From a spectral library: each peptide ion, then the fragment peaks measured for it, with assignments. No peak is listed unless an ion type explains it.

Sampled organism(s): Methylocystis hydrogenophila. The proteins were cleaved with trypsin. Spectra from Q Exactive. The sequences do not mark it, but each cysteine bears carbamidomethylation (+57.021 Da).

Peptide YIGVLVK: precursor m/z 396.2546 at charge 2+
> mz 72.0816; intensity 5.7; id V immonium
> mz 84.0815; intensity 3.2; id K-NH3 immonium
> mz 86.0971; intensity 53.0; id L/I immonium
> mz 129.1023; intensity 8.1; id y_1-H2O
> mz 130.0865; intensity 4.4; id y_1-NH3
> mz 136.0758; intensity 100.0; id Y immonium
> mz 147.1128; intensity 12.5; id y_1
> mz 157.0975; intensity 2.8; id internal GV
> mz 185.1649; intensity 2.2; id internal VL-CO
> mz 213.1597; intensity 1.6; id internal VL
> mz 228.1712; intensity 1.8; id y_2-H2O
> mz 246.1815; intensity 16.2; id y_2
> mz 249.1598; intensity 59.0; id a_2
> mz 270.1812; intensity 32.5; id internal IGV
> mz 277.1548; intensity 5.0; id b_2
> mz 341.2534; intensity 3.8; id y_3-H2O
> mz 359.2657; intensity 8.8; id y_3
> mz 369.2493; intensity 6.7; id internal GVLV
> mz 383.2655; intensity 2.7; id internal IGVL
> mz 458.3334; intensity 1.4; id y_4
> mz 515.3557; intensity 45.5; id y_5
> mz 628.4393; intensity 11.6; id y_6
Match confidence: confident, 99%

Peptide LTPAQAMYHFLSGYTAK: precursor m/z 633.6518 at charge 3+
> mz 136.0759; intensity 33.0; id Y immonium
> mz 141.1024; intensity 51.2; id internal PA-CO
> mz 147.1128; intensity 28.9; id y_1
> mz 169.0971; intensity 46.4; id internal PA
> mz 187.1443; intensity 78.3; id a_2
> mz 200.1024; intensity 7.9; id internal AQ
> mz 215.1391; intensity 56.8; id b_2
> mz 218.1514; intensity 28.0; id y_2
> mz 284.1953; intensity 24.2; id a_3
> mz 297.1554; intensity 51.4; id internal PAQ
> mz 319.1988; intensity 22.9; id y_3
> mz 368.1919; intensity 22.3; id internal PAQA
> mz 499.2341; intensity 18.7; id internal PAQAM
> mz 512.2656; intensity 24.6; id y_9(2+)
> mz 562.2780; intensity 100.0; id y_15(3+)
> mz 593.7955; intensity 13.3; id y_10(2+)
> mz 626.3181; intensity 33.0; id y_6
> mz 662.2985; intensity 8.0; id internal PAQAMY
> mz 694.8362; intensity 25.5; id y_12(2+)
> mz 739.4020; intensity 47.0; id y_7
> mz 749.8574; intensity 17.7; id y_13-H2O(2+)
> mz 750.3558; intensity 45.5; id y_13-NH3(2+)
> mz 758.8635; intensity 38.4; id y_13(2+)
> mz 794.3773; intensity 72.3; id y_14(2+)
> mz 842.9099; intensity 78.0; id y_15(2+)
> mz 886.4698; intensity 57.4; id y_8
> mz 1023.5302; intensity 39.7; id y_9
> mz 1186.5889; intensity 19.6; id y_10
> mz 1317.6227; intensity 19.6; id y_11
> mz 1388.6659; intensity 21.5; id y_12
Match confidence: confident, 99%

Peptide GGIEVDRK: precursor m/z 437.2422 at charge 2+
> mz 72.0815; intensity 1.6; id V immonium
> mz 84.0814; intensity 4.0; id K-NH3 immonium
> mz 86.0970; intensity 100.0; id L/I immonium
> mz 87.0560; intensity 1.3; id a_2
> mz 102.0552; intensity 1.7; id E immonium
> mz 115.0504; intensity 1.6; id b_2
> mz 129.1024; intensity 3.0; id y_1-H2O
> mz 130.0865; intensity 1.9; id y_1-NH3
> mz 143.1181; intensity 3.9; id internal GI-CO
> mz 147.1129; intensity 4.7; id y_1
> mz 171.1128; intensity 1.5; id internal GI
> mz 200.1395; intensity 3.1; id a_3
> mz 215.1393; intensity 1.4; id internal IE-CO
> mz 228.1344; intensity 7.5; id b_3
> mz 243.1336; intensity 2.6; id internal IE
> mz 303.2140; intensity 7.0; id y_2
> mz 314.6742; intensity 5.0; id y_5-H2O(2+)
> mz 323.6790; intensity 2.4; id y_5(2+)
> mz 329.1809; intensity 1.3; id a_4
> mz 357.1780; intensity 2.2; id b_4
> mz 380.2209; intensity 6.3; id y_6(2+)
> mz 408.7325; intensity 4.0; id y_7(2+)
> mz 418.2406; intensity 5.6; id y_3
> mz 517.3096; intensity 17.3; id y_4
> mz 628.3408; intensity 4.2; id y_5-H2O
> mz 646.3515; intensity 23.2; id y_5
Match confidence: confident, 99%

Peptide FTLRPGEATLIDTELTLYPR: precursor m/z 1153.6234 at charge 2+
> mz 175.1195; intensity 19.3; id y_1
> mz 249.1235; intensity 5.7; id b_2
> mz 255.1456; intensity 16.2; id y_2-NH3
> mz 272.1712; intensity 18.4; id y_2
> mz 418.2059; intensity 6.0; id y_3-NH3
> mz 435.2365; intensity 4.5; id y_3
> mz 518.3083; intensity 42.3; id b_4
> mz 762.4515; intensity 19.8; id y_6
> mz 763.8965; intensity 4.8; id b_14-H2O(2+)
> mz 801.4283; intensity 21.0; id b_7
> mz 870.9663; intensity 13.3; id b_16-H2O(2+)
> mz 872.4508; intensity 5.2; id b_8
> mz 879.9568; intensity 5.2; id b_16(2+)
> mz 992.5400; intensity 100.0; id y_8
> mz 1107.5775; intensity 7.1; id y_9
> mz 1144.6178; intensity 56.6; id precursor-H2O(2+)
> mz 1297.6677; intensity 13.0; id b_12-NH3
> mz 1314.7087; intensity 84.1; id b_12
> mz 1505.8231; intensity 24.2; id y_13
> mz 1544.8002; intensity 21.4; id b_14
> mz 1788.9373; intensity 47.8; id y_16
> mz 2035.0782; intensity 13.1; id b_18
Match confidence: confident, 99%